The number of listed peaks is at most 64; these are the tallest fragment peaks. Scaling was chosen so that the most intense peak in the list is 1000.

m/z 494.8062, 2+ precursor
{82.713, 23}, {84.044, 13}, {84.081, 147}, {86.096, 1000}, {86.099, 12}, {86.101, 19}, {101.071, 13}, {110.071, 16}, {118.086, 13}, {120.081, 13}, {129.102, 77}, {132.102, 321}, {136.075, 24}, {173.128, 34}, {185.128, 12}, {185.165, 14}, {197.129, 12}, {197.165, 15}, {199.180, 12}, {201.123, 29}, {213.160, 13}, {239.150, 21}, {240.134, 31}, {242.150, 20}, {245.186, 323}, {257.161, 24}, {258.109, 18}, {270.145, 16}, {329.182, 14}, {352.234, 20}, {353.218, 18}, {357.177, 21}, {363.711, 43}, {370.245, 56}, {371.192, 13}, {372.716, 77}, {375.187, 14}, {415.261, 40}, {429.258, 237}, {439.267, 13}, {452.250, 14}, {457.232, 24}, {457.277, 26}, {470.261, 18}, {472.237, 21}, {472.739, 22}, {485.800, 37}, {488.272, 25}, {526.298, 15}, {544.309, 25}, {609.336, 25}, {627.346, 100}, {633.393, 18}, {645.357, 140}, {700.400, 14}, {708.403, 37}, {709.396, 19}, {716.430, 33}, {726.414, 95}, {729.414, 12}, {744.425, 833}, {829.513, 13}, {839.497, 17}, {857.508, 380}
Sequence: KQLSSTVLL (high)
Monoisotopic mass: 987.5964 Da; Error: +1.4 ppm; Explained intensity: 87%; Backbone bonds with an ion: 7 of 8; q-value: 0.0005; Source protein: E3 SUMO-protein ligase PIAS1 (PIAS1, O75925); Residues: 286-294; Order not shown by the fragments: K1-Q2
Fragment assignments: imm Q-NH3 (84.044), imm K-NH3 (84.081), imm L/I (86.096), imm Q (101.071), y1 (132.102), internal LS-CO (173.128), internal VL-CO (185.165), internal LS (201.123), internal VL (213.160), b2-H2O (239.150), b2-NH3 (240.134), internal QL (242.150), y2 (245.186), b2 (257.161), internal QLS (329.182), b3-H2O (352.234), b3-NH3 (353.218), b7-H2O^2+ (363.711), b3 (370.245), b7^2+ (372.716), internal SSTV (375.187), b8^2+ (429.258), b4-H2O (439.267), b4 (457.277), p-H2O^2+ (485.800), b5-H2O (526.298), b5 (544.309), b6-H2O (627.346), b6 (645.357), a7 (716.430), b7-H2O (726.414), b7 (744.425), a8 (829.513), b8-H2O (839.497), b8 (857.508)

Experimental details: The material is from Homo sapiens. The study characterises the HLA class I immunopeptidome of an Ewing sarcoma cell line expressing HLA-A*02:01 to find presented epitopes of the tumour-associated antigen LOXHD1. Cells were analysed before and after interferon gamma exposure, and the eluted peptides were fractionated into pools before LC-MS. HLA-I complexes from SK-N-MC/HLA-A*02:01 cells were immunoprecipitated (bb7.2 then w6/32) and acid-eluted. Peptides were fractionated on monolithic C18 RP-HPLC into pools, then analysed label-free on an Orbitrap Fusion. Sample details: run type: fraction series; strain: SK-N-MC expressing HLA-A*02:01; material: cells; health: Ewing sarcoma; treatment: interferon gamma; dose: 100 IU/mL; time: 24 h; extract: HLA class I peptides (bb7.2 immunoprecipitation); fraction: 10. The analysis was done without digesting the sample with a protease. Instrument = Orbitrap Fusion; fragmentation = HCD.